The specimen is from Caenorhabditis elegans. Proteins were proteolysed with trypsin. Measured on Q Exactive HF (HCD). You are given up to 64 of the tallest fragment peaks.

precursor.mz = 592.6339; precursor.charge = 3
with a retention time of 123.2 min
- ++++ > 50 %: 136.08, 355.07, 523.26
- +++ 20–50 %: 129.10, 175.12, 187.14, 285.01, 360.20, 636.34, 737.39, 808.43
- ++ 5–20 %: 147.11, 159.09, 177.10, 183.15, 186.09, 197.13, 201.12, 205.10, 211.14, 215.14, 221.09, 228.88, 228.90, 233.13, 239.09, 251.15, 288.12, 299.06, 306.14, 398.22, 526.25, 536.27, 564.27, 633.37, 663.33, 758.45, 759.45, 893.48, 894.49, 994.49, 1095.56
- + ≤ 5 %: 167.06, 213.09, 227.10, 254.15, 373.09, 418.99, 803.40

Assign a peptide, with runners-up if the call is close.
YGETLVTGFATIYGQR
Assignment confidence: probable, 90%

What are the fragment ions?
523.26 is y4, 136.08 is immonium Y, 737.39 is y6, 360.20 is y3, 636.34 is y5, 808.43 is y7, 187.14 is int(TL-CO), 175.12 is y1, 215.14 is int(TL), 201.12 is int(VT), 221.09 is b2, 564.27 is b5, 306.14 is int(TGF), 205.10 is int(GF), 197.13 is int(TL-H2O), 288.12 is int(GET), 536.27 is a5, 1095.56 is y10-H2O, 177.10 is int(GF-CO), 186.09 is int(GQ), 663.33 is b6, 803.40 is b8-H2O

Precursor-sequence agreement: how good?
The m/z calculates to 592.6369, so the error is -5.1 ppm.